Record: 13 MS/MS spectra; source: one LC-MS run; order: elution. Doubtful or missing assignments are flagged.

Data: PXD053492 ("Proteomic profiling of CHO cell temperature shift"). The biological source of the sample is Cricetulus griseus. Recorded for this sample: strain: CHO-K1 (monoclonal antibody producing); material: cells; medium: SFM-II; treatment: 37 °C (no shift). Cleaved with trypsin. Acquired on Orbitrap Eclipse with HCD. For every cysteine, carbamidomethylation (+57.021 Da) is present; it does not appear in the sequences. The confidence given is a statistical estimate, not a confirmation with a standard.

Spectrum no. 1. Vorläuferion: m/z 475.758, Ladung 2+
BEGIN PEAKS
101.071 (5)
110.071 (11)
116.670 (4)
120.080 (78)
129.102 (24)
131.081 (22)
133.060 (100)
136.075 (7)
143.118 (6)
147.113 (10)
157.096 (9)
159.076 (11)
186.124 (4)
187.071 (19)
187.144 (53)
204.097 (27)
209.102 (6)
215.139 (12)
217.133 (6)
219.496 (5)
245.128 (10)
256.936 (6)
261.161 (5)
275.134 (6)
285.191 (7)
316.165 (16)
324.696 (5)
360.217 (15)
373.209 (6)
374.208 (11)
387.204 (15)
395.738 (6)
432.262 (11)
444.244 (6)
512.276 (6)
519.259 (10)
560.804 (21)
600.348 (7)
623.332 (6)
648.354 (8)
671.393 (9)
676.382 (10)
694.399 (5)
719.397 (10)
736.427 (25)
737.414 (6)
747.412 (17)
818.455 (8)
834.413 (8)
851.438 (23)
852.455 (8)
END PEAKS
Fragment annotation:
120.080  imm F
129.102  a2
133.060  y1
157.096  b2
186.124  internal-GK
187.071  y2-17
204.097  y2
217.133  internal-FP-28
245.128  internal-FP
275.134  y3
285.191  b3
316.165  internal-PFA
374.208  b7^2+
387.204  internal-PFAA
432.262  b4
519.259  y5
676.382  b6
747.412  b7
818.455  b8
834.413  y8-17
851.438  y8
Best match: VGKFPFAAN [confident, 99%]
Theoretical neutral mass: 949.5022 Da; Explained intensity: 57%; Cleavage: one end was not made by the enzyme

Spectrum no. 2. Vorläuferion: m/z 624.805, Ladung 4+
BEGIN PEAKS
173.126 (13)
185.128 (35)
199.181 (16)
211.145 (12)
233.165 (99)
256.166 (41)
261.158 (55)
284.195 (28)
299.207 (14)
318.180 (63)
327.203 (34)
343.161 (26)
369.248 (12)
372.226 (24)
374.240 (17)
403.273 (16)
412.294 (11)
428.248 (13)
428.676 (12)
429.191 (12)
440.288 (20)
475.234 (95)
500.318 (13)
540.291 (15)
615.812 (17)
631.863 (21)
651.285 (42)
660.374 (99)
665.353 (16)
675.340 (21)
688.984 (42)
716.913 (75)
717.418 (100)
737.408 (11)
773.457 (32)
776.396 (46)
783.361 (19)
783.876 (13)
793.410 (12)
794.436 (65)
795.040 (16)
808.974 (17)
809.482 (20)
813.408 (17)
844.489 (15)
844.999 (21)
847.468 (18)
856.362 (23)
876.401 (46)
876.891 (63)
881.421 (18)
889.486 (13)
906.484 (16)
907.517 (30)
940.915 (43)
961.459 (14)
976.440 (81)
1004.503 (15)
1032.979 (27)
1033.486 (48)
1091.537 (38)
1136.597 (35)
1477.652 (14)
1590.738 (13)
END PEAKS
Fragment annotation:
233.165  a2
261.158  b2
284.195  internal-GII
318.180  b3
428.676  y7^2+
475.234  y4
651.285  y17^3+
688.984  y18^3+
783.361  y13^2+
856.362  y7
876.401  y15^2+
940.915  y16^2+
976.440  y17^2+
1032.979  y18^2+
1033.486  y18^2+ 13C
Best match: IFGIIAEGEMHEAIKHEDPCAK picked at isotope +1 [fairly confident, 90%]
Theoretical neutral mass: 2494.1985 Da; Explained intensity: 36%

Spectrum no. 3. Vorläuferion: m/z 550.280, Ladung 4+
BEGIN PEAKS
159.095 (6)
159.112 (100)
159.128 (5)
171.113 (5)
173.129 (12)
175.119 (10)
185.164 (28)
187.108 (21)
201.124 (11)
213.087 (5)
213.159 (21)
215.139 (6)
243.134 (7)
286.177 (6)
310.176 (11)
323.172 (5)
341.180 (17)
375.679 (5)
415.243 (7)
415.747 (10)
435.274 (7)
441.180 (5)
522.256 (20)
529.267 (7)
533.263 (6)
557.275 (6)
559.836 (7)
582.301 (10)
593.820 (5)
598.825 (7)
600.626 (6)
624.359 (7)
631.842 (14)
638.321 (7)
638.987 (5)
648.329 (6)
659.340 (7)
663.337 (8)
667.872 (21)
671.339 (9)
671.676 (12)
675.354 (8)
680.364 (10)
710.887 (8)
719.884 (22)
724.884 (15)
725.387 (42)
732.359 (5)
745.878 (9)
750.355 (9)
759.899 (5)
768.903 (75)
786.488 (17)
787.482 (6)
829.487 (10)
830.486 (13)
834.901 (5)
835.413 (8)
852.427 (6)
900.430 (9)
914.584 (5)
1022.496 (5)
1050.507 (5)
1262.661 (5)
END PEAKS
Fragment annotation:
159.112  a2
187.108  b2
286.177  b3
310.176  y2
341.180  internal-PDK
375.679  y6^2+
441.180  internal-PMPD
522.256  y4
600.626  y16^3+
638.321  y17^3+
671.339  y18^3+
671.676  y18^3+ 13C
675.354  b13^2+
724.884  b14^2+
750.355  y6
834.901  y15^2+
900.430  y16^2+
Best match: SVVLMSHLGRPDGVPMPDKY [fairly confident, 90%]
Theoretical neutral mass: 2197.1024 Da; Explained intensity: 34%; Cleavage: one end was not made by the enzyme

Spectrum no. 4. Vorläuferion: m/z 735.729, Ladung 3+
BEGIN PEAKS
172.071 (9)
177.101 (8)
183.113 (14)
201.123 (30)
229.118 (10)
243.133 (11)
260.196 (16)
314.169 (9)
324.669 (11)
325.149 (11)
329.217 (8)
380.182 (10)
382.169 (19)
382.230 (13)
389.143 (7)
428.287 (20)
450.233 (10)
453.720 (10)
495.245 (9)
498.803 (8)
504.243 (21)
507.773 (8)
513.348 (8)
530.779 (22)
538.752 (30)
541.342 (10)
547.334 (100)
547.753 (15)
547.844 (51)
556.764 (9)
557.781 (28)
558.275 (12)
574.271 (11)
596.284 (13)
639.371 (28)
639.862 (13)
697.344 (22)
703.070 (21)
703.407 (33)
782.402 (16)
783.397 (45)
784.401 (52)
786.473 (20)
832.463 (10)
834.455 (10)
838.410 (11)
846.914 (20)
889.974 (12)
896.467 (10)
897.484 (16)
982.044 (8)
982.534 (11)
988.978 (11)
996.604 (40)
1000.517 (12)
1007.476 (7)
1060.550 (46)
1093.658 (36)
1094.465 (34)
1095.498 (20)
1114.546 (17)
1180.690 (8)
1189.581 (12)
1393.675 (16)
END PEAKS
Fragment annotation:
260.196  y2
380.182  b6-18^2+
382.230  b3-98
428.287  y4
453.720  b7-18^2+
498.803  y10^2+
504.243  b8-18^2+
507.773  b9-98^2+
547.334  y11^2+
547.753  b9-18^2+
556.764  b9^2+
596.284  b10-18^2+
703.070  parent-98^3+
703.407  parent-98^3+ 13C
786.473  y8
996.604  y10
1007.476  b8-18
1093.658  y11
1095.498  b9-17
1180.690  y12
Best match: RRS[+79.9663]PVTFTSPPIGTVTPALK [leaning, 80%]

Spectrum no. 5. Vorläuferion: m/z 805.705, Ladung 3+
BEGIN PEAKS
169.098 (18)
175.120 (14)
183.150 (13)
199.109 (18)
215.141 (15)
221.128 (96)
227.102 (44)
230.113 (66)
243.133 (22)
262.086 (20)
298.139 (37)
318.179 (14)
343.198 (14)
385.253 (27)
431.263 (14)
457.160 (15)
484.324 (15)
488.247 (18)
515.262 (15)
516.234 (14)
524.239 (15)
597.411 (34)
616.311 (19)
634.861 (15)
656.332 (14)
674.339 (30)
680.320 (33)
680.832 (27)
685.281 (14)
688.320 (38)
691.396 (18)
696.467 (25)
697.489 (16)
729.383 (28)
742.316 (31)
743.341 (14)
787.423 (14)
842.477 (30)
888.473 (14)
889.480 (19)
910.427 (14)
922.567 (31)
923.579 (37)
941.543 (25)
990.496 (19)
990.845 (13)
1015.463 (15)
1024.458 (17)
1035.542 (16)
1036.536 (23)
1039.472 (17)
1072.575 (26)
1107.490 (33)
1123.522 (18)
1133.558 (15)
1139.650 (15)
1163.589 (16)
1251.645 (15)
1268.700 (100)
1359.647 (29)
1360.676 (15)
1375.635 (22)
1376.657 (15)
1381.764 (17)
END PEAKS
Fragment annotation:
215.141  a2
243.133  b2
318.179  y3
431.263  y4
516.234  b5
656.332  y12-64^2+
688.320  y12^2+
742.316  b7
910.427  b9
1039.472  b10
1375.635  y12
Best match: IESDAPEPAEPEDDLDIM[+15.9949]LGNK picked at isotope +1 [tentative, 50%]; else IESDAPEPAEP[+15.9949]EDDLDIMLGNK picked at isotope +1 [doubtful, 10%]
The peaks do not settle the modification site.

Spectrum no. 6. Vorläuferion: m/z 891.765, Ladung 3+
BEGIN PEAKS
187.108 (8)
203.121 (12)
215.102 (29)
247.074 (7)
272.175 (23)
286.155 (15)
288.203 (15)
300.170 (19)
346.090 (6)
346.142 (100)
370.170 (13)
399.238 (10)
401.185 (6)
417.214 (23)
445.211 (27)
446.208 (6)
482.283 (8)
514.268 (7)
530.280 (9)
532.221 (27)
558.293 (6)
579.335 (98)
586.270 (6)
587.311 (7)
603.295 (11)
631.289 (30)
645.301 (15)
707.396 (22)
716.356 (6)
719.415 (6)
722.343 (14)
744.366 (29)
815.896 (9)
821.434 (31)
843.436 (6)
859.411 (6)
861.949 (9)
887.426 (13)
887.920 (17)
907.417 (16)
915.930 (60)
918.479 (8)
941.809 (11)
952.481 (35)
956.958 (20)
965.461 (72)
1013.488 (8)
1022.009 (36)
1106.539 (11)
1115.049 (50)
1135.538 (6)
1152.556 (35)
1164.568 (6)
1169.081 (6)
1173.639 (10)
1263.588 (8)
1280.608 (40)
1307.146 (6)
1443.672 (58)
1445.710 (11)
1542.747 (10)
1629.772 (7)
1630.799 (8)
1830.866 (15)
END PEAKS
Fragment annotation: none made
Best match: no peptide assigned

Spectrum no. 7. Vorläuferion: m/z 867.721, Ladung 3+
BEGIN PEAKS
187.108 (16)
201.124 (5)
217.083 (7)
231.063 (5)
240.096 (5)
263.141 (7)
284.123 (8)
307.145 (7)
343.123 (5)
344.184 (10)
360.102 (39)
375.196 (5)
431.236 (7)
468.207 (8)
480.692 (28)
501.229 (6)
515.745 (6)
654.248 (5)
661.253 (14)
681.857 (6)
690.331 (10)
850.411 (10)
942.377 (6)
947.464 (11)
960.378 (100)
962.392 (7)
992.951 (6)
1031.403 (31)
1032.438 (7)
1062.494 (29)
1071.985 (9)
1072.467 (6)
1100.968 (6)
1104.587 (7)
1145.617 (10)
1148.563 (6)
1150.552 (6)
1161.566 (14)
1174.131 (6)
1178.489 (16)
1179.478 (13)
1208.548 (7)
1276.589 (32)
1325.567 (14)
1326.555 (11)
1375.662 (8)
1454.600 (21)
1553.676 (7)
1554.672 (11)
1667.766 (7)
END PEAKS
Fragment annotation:
187.108  b2
217.083  internal-DT
284.123  b3-18
307.145  y2
480.692  y7^2+
501.229  y4
654.248  internal-PW[+15.9949]CGH
661.253  y5
960.378  y7
1031.403  y8
1062.494  y18-18^2+
1178.489  y9
1276.589  b13
1325.567  y10
1454.600  y11
1553.676  y12
1554.672  y12 13C
Best match: VSDTGSAGLM[+15.9949]LVEFFAPW[+15.9949]CGHCK [doubtful, 30%]; else VSDTGSAGLM[+15.9949]LVEFFAP[+15.9949]WCGHCK [doubtful, 5%]
The peaks do not settle the modification site.

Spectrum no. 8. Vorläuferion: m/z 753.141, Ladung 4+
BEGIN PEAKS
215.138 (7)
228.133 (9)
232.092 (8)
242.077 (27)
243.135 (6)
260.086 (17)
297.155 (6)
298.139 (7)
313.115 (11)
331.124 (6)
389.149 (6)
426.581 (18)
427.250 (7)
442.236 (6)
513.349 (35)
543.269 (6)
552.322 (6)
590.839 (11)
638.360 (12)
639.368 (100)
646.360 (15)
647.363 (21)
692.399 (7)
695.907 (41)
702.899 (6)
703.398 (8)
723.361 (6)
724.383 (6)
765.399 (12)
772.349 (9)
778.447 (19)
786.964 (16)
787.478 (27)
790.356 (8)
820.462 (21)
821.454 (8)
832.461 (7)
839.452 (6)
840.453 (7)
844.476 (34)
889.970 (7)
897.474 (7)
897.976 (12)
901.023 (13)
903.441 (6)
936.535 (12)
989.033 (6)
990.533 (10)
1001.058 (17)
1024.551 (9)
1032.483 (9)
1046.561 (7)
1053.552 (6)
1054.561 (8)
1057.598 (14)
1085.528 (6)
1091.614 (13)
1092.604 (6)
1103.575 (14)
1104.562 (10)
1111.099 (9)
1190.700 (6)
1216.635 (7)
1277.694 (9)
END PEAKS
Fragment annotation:
232.092  a3
242.077  b3-18
260.086  b3
313.115  b4-18
331.124  b4
389.149  internal-LDC
426.581  y11^3+
427.250  internal-LLEA
513.349  y4
590.839  y10^2+
639.368  y11^2+
695.907  y12^2+
832.461  y14^2+
889.970  y15^2+
1046.561  y18^2+
Best match: DGSASGNTLLEALDCILPPTRPTDKPLR picked at isotope +2 [leaning, 80%]; else DGSASGN[+0.9840]TLLEALDCILPPTRPTDKPLR picked at isotope +1 [doubtful, 10%]
The 1 Da shift has two readings: isotope or deamidation.
From protein: Elongation factor 1-alpha 1 (A0A8C2LT67)

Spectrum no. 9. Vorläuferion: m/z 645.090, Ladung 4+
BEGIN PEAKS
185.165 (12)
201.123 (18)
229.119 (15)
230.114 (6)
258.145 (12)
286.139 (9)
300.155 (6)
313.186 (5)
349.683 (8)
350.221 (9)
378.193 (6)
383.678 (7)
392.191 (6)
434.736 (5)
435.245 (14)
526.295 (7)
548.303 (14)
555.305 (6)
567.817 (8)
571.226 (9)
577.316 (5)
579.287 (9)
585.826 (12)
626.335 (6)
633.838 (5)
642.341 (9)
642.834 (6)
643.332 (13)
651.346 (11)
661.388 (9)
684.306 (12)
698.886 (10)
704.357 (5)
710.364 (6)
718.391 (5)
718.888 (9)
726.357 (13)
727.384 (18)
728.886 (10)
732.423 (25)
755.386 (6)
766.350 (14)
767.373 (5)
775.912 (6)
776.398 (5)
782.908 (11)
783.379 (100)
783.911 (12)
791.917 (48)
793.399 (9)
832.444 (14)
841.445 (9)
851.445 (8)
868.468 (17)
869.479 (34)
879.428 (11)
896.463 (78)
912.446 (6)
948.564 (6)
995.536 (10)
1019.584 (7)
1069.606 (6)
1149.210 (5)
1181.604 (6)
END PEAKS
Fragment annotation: none made
Best match: unidentified

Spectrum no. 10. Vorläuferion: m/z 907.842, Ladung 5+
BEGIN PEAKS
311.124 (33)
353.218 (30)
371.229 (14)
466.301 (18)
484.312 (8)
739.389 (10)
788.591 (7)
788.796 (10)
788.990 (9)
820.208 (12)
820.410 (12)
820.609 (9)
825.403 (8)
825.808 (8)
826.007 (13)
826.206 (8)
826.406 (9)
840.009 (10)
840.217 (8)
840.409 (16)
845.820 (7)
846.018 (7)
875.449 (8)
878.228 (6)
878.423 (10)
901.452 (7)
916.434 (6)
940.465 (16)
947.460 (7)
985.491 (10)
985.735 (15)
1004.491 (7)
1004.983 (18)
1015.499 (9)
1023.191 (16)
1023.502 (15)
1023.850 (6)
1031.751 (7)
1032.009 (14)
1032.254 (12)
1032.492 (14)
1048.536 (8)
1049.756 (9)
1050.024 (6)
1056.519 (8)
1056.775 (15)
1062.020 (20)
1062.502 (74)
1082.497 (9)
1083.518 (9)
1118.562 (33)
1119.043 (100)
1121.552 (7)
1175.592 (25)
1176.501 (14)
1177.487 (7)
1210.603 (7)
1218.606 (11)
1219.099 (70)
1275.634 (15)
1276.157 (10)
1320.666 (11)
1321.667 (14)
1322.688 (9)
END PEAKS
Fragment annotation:
311.124  y2
1082.497  y17^2+
1121.552  b20^2+
1176.501  y9
Best match: NIIHGSDSVQSAEKEISLWFKPEELIDYKPCAHDWVYE picked at isotope +2 [doubtful, 25%]

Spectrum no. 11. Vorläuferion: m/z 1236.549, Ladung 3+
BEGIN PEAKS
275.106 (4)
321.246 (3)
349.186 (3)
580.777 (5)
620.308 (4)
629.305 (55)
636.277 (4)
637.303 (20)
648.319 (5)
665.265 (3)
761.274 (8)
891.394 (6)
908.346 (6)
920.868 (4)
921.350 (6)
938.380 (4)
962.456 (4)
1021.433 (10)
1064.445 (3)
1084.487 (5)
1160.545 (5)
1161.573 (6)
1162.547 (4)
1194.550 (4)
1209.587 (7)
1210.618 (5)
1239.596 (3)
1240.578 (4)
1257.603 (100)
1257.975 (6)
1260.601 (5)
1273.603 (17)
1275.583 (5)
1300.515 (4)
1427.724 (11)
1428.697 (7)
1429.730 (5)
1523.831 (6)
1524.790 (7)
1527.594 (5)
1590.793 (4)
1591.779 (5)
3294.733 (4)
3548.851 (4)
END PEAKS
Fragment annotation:
580.777  y11^2+
620.308  y12-18^2+
629.305  y12^2+
648.319  y6
962.456  y9
1160.545  y11
1239.596  y12-18
1240.578  y12-17
1257.603  y12
1427.724  y14
1590.793  y15
Best match: AAGDDEAM[+15.9949]FIDENFCTALEYGLPPTAGWGMGIDR picked at isotope +1 [tentative, 55%]

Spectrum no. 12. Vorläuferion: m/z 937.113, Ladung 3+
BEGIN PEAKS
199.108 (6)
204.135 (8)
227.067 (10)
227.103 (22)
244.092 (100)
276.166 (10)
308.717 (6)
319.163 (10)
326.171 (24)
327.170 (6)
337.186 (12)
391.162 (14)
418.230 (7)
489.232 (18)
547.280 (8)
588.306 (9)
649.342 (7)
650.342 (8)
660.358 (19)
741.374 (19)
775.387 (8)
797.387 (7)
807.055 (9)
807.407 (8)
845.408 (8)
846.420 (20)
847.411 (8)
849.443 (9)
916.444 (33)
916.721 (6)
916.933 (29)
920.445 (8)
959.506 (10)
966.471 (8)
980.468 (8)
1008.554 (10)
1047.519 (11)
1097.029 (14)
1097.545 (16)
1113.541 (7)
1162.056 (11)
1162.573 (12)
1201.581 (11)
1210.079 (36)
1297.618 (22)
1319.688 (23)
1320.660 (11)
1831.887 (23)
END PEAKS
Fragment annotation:
199.108  internal-PT
204.135  y2
227.067  b2-17
227.103  internal-PE
244.092  b2
319.163  y3
326.171  internal-PEV
391.162  b3
418.230  y4
489.232  internal-PEVY
547.280  y5
588.306  internal-PEVYV
660.358  y6
775.387  y7
846.420  y8
916.444  y16^2+
959.506  y9
1047.519  y18^2+
1097.029  y19^2+
1201.581  y21-17^2+
1210.079  y21^2+
1831.887  y16
Best match: DQFPEVYVPTVFENYIADIEVDGK plus a sodium ion in place of a proton (+21.982 Da), site not determined [fairly confident, 90%]
From protein: Ras homolog family member C (Rhoc, G3IDS4)

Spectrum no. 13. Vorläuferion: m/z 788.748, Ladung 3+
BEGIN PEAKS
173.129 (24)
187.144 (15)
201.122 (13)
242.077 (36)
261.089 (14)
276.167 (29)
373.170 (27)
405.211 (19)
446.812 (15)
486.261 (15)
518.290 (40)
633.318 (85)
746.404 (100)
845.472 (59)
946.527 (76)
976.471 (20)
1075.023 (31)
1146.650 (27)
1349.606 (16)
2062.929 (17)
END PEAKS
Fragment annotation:
173.129  internal-SI-28
201.122  internal-SI
242.077  b3-18
276.167  y2
373.170  b4
405.211  y3
486.261  b5
518.290  y4
633.318  y5
746.404  y6
845.472  y7
946.527  y8
1146.650  y10
Best match: DSGILGLALDDFSITVLDIETR picked at isotope +1 [fairly confident, 90%]
Theoretical neutral mass: 2362.2268 Da; Explained intensity: 81%; From protein: WD repeat domain 36 (Wdr36, A0A8C2M152)